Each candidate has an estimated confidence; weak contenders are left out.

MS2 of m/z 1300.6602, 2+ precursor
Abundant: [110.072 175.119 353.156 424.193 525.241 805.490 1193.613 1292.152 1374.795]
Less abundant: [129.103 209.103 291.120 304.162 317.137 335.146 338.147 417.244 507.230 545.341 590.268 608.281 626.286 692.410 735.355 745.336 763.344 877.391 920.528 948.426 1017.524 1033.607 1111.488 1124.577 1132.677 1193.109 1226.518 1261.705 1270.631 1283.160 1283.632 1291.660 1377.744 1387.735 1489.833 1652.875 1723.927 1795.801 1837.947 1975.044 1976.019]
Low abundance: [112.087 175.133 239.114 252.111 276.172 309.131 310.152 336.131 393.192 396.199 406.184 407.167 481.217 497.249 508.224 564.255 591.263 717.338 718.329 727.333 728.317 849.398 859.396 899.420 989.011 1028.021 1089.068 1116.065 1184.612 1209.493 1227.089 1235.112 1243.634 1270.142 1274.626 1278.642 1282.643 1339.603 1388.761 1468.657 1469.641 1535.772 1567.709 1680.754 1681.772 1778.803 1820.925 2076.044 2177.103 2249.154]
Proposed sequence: NTHATTHNAYDLEVIDIFKIER, 0.99
Mods: none
Molecular formula: C115H178N32O37
Error: +1.1 ppm
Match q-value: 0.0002
From protein: Poly [ADP-ribose] polymerase 1 (PARP1, P09874)
Protein positions: 820-841
Species: Homo sapiens
Fragment assignments: imm H 110.07, imm R-NH3 112.09, y1 175.12, internal HA 209.10, internal TH 239.11, internal FK 276.17, y2 304.16, internal THA 310.15, b3-H2O 335.15, b3-NH3 336.13, b3 353.16, a4 396.20, b4-H2O 406.18, b4-NH3 407.17, y3 417.24, b4 424.19, a5 497.25, b5-H2O 507.23, b5 525.24, y4 545.34, b6-H2O 608.28, b6 626.29, y5 692.41, a7 735.36, b7-H2O 745.34, b7 763.34, y6 805.49, a8 849.40, b8 877.39, y7 920.53, b9 948.43, y8 1033.61, y18 2+ 1089.07, b10 1111.49, y19-NH3 2+ 1116.07, y19 2+ 1124.58, y9 1132.68, y20-NH3 2+ 1184.61, y20 2+ 1193.11, y20 2+ M+1 1193.61, b11-NH3 1209.49, b11 1226.52, y21-NH3 2+ 1235.11, y21 2+ 1243.63, y10 1261.71, prec-H2O 2+ 1291.66, prec-NH3 2+ 1292.15, b12 1339.60, y11 1374.80, b13 1468.66, y12 1489.83, b14 1567.71, y13 1652.88, y14 1723.93, b16-NH3 1778.80, b16 1795.80, y15-NH3 1820.93, y15 1837.95, y16 1975.04, y17 2076.04, y18 2177.10

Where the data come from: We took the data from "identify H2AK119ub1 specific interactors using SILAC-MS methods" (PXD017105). In terms of species, the sample is from Homo sapiens. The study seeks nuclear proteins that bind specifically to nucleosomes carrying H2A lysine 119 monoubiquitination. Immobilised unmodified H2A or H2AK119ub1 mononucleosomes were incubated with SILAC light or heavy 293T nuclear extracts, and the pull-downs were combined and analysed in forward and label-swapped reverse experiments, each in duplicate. Conditions of this sample: strain: HEK293T; material: nuclear extract pull-down; extract: mononucleosome pull-down, in-gel digest; bait: H2AK119ub1 mononucleosome and unmodified H2A mononucleosome mixed. Cleaved with trypsin. The spectra come from Q Exactive, and fragmentation was by HCD.